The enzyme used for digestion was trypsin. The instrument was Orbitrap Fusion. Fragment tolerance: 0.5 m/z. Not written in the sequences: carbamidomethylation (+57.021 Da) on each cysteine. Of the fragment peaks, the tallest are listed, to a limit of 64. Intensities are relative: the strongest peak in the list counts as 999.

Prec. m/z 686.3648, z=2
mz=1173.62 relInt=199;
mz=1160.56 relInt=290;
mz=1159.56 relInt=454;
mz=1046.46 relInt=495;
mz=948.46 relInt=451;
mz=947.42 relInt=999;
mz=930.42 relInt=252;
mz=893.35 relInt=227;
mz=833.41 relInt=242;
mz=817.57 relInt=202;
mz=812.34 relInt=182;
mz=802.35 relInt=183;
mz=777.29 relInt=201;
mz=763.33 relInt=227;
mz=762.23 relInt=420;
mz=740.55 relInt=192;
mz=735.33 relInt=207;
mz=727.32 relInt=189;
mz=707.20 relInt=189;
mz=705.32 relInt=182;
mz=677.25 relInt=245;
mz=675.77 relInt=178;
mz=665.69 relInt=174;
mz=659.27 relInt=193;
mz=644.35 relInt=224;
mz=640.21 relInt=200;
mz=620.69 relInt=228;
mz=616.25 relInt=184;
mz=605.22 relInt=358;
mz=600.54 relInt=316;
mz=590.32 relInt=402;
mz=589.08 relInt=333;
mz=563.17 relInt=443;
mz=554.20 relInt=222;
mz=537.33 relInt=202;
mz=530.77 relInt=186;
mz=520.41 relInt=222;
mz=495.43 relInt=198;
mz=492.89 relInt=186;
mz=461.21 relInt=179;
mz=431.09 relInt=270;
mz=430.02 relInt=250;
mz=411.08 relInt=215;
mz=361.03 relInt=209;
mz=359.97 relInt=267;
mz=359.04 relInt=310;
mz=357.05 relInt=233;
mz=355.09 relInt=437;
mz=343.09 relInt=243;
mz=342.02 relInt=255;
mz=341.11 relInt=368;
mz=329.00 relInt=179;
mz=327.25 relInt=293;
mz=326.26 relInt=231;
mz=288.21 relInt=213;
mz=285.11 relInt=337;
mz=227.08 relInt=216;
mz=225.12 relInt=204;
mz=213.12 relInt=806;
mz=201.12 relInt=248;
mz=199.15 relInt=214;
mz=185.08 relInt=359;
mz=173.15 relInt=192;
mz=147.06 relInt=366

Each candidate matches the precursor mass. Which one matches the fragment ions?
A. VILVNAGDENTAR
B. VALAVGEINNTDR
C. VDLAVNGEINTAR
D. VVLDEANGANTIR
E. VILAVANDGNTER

VILVNAGDENTAR (A). Matches among the b and y ions: 10 for A, 3 for B, 1 for C, 4 for D and 4 for E.

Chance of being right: 99%
Annotated peaks: 461.21 is y4, 590.32 is y5, 705.32 is y6, 762.23 is y7, 833.41 is y8, 947.42 is y9, 1046.46 is y10, 1159.56 is y11, 213.12 is b2, 326.26 is b3, 930.42 is y9-NH3, 185.08 is a2, 677.25 is precursor-H2O^2+, 763.33 is y7 M+1, 948.46 is y9 M+1, 1160.56 is y11 M+1